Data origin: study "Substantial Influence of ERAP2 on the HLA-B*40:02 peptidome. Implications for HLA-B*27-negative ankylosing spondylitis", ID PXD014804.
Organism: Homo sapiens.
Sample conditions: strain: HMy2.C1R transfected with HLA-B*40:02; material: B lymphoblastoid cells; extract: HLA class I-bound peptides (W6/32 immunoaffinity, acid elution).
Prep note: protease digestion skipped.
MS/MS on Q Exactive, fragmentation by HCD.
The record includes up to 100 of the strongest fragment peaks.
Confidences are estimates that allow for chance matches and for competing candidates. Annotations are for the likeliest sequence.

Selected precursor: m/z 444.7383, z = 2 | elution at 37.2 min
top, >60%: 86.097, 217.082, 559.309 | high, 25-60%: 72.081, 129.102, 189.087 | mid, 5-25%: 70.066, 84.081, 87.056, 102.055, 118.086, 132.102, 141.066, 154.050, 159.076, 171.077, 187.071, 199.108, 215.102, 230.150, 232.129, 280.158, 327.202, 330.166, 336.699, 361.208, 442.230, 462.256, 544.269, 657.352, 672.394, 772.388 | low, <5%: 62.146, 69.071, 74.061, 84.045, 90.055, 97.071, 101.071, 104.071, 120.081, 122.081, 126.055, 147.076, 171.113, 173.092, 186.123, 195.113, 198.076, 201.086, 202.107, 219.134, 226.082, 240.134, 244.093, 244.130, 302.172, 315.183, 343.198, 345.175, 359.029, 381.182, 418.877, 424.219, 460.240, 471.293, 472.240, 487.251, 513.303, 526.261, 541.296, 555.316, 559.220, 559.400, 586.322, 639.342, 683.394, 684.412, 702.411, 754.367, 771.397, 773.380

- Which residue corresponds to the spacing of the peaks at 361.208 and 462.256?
  Gap of 101.048 observed, consistent with residue mass 101.048 for threonine (T).

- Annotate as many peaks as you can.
  118.086 y(1) +V, 361.208 y(3) +KD, 462.256 y(4) +T, 559.309 y(5) +P, 280.158 y(5)(2+), 672.394 y(6) +I, 336.699 y(6)(2+), 217.082 b(2) +SE, 330.166 b(3) +I, 215.102 y(2)-H2O, 343.198 y(3)-H2O, 541.296 y(5)-H2O, 754.367 b(7)-NH3, 189.087 a(2), 302.172 a(3), 171.113 internal PT-CO, 199.108 internal PT, 230.150 internal TK, 244.130 internal KD, 327.202 internal PTK, 345.175 internal TKD, 442.230 internal PTKD, 70.066 immonium P, 72.081 immonium V, 74.061 immonium T, 84.045 immonium E-H2O, 84.081 immonium K-NH3, 86.097 immonium L/I, 102.055 immonium E

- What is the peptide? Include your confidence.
  SEIPTKDV
Posterior probability: 99%

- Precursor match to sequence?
  The computed m/z is 444.7373; the error is therefore +2.3 ppm.

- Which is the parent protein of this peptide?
  Protein 4.1 (EPB41, P11171), residues 748 to 755.

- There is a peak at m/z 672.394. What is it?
  m/z 672.394: y(6), the last 6 residues (IPTKDV), charge 1+.

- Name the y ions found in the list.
  y1, y3, y4, y5 and y6.